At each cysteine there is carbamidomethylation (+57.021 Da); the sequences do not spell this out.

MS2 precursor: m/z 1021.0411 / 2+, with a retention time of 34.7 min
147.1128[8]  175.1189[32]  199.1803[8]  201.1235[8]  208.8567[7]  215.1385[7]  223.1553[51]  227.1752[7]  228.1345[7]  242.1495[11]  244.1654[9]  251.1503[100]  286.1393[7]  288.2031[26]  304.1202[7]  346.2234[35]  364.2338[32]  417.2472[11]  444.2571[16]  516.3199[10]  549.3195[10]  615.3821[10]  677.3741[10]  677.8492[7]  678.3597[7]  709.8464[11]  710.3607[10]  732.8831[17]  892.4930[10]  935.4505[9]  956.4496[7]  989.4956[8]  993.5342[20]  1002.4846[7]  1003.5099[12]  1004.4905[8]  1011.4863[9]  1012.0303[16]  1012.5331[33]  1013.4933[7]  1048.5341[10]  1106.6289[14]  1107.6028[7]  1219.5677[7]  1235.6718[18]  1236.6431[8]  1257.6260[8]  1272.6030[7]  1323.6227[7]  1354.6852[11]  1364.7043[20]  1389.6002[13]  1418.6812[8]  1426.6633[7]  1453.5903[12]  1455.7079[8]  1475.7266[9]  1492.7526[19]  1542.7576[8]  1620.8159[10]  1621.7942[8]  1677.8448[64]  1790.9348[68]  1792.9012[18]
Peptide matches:
* HLIGQQEELTNYVVEIR, 0.99
Chemical formula: C90H145N25O29
Explained intensity: 67%
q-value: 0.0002
Protein: Neuroglian (PMEA_00004701, A0AAU9WD57)
Location: 809-825
Precursor neutral mass: 2040.068 Da
Order not shown by the fragments: H1-L2, N11-Y12
Fragment matches:
b2 251.1503
y15 1790.9348
y14 1677.8448
a2 223.1553
b3-18 346.2234
precursor-17^2 1012.5331
b3 364.2338
y1 175.1189
y2 288.2031
y11 1364.7043
y8 993.5342
y12 1492.7526
y10 1235.6718
precursor-18^2 1012.0303
y9 1106.6289
y3 417.2472
b5 549.3195
y4 516.3199
b6 677.3741
y7 892.4930
b9 1048.5341
y5 615.3821
y13 1620.8159
b8 935.4505
y12-17 1475.7266
internal LI-28 199.1803
internal LI 227.1752
internal LT 215.1385

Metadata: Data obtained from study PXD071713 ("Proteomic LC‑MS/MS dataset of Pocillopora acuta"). The material is from Pocillopora acuta. Recorded for this sample: material: whole larvae (pool of 10); time: stage 4 settler. Peptides were generated by digestion with trypsin. Fragmentation by HCD; spectra measured on Q Exactive HF.